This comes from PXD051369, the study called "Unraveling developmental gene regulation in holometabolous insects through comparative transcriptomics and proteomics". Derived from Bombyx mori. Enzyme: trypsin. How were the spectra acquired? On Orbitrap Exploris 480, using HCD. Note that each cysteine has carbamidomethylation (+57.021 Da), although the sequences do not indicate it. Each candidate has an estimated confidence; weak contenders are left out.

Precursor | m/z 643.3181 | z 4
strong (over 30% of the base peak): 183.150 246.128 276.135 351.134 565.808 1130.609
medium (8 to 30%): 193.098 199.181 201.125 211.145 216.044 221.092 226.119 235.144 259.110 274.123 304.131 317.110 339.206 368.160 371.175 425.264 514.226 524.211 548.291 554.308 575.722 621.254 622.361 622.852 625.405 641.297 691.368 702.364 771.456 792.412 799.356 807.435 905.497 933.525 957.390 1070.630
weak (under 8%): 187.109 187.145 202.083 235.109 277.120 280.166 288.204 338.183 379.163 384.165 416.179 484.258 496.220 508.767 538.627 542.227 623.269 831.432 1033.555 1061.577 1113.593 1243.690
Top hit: not identified